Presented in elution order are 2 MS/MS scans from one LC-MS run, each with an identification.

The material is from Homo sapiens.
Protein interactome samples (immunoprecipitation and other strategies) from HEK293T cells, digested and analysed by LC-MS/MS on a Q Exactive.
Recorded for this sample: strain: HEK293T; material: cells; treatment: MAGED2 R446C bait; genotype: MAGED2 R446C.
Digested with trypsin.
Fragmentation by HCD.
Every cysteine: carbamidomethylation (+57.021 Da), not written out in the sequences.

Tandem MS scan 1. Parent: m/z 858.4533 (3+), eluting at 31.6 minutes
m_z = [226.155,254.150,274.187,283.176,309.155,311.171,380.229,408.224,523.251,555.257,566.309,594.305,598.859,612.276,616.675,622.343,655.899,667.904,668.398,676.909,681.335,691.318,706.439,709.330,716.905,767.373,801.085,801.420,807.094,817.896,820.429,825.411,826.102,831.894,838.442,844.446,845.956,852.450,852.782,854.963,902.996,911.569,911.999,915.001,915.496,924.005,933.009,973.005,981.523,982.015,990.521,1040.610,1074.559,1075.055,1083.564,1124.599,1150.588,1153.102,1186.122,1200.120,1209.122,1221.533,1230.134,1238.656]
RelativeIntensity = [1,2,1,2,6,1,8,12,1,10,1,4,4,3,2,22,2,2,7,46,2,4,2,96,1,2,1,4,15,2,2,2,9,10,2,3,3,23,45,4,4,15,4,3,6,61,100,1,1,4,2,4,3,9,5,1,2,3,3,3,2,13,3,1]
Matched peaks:
274.187 → y2
911.569 → y8
1040.610 → y9
598.859 → y10++
676.909 → y11++
933.009 → y15++
990.521 → y16++
1083.564 → y17++
807.094 → y20+++
1238.656 → y21++
826.102 → y21+++
309.155 → b4
408.224 → b5
594.305 → b6
709.330 → b7
1221.533 → b11
767.373 → b13++
831.894 → b14++
1150.588 → b20++
1200.120 → b21++
667.904 → y11-H2O++
668.398 → y11-NH3++
924.005 → y15-H2O++
981.523 → y16-H2O++
982.015 → y16-NH3++
1074.559 → y17-H2O++
1075.055 → y17-NH3++
1153.102 → y19-NH3++
1230.134 → y21-NH3++
691.318 → b7-H2O
380.229 → a5
566.309 → a6
681.335 → a7
852.450 → prec-H2O+++
852.782 → prec-NH3+++
254.150 → int PGV
311.171 → int GPGV
555.257 → int PGVWD
825.411 → int PNWDRR
Leading candidate: PGPGVWDPNWDRREPLSLINVR [secure, 99%]

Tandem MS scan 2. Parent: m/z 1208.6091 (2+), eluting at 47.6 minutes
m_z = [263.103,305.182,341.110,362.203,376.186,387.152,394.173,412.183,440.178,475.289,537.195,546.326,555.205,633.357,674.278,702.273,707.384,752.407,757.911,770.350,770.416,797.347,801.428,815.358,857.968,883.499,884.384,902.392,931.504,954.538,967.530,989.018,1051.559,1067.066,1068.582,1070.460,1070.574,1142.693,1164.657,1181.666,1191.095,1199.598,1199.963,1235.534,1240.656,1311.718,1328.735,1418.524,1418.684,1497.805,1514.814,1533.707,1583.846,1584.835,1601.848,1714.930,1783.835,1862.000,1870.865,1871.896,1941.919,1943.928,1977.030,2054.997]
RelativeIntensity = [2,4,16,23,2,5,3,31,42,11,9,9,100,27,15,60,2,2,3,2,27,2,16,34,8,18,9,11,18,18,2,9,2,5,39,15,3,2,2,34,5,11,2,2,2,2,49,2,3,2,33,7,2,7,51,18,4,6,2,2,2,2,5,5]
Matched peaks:
305.182 → y3
362.203 → y4
475.289 → y5
546.326 → y6
633.357 → y7
770.416 → y8
883.499 → y9
954.538 → y10
1068.582 → y11
1181.666 → y12
1328.735 → y13
1514.814 → y14
757.911 → y14++
1601.848 → y15
801.428 → y15++
1714.930 → y16
857.968 → y16++
1862.000 → y17
931.504 → y17++
1977.030 → y18
989.018 → y18++
1067.066 → y20++
341.110 → b4
440.178 → b5
555.205 → b6
702.273 → b7
815.358 → b8
902.392 → b9
1235.534 → b11
1533.707 → b14
1783.835 → b16
1870.865 → b17
1941.919 → b18
2054.997 → b19
752.407 → y8-H2O
1051.559 → y11-NH3
1311.718 → y13-NH3
1583.846 → y15-H2O
537.195 → b6-H2O
797.347 → b8-H2O
884.384 → b9-H2O
1070.460 → b10-H2O
412.183 → a5
674.278 → a7
1199.598 → prec-H2O++
263.103 → int DF
376.186 → int DFL
387.152 → int DGVD
Leading candidate: (pyro)-QGDGVDFLSWFLNALHSALGGTK [secure, 99%]